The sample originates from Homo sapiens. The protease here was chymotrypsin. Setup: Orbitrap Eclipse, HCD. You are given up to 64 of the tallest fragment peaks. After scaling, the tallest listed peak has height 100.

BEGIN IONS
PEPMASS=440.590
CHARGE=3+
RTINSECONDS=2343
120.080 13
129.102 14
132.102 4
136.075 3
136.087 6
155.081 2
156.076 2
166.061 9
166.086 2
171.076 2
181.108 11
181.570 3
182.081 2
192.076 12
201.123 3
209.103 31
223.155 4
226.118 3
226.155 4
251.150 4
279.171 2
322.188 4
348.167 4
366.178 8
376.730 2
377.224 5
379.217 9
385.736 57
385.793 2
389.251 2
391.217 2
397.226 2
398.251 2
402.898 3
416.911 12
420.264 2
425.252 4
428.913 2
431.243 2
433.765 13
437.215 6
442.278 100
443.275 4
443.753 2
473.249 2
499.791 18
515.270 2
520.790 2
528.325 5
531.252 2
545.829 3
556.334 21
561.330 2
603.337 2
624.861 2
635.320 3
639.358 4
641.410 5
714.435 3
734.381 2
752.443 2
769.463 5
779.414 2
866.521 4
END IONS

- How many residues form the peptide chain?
  A total of 11 residues.

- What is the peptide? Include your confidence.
    AHLDPQLRTRL, 99%

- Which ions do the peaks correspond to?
  y1 (132.102), a2 (181.108), b2 (209.103), internal-HL-CO (223.155), internal-PQ (226.118), internal-HL (251.150), b3 (322.188), internal-HLD (366.178), y3 (389.251), internal-QLR (398.251), y10^3+ (416.911), y7-NH3^2+ (433.765), b4 (437.215), y7^2+ (442.278), y8^2+ (499.791), y4-NH3 (528.325), y9^2+ (556.334), y10^2+ (624.861), y5-NH3 (641.410), y6-NH3 (769.463), y7-NH3 (866.521)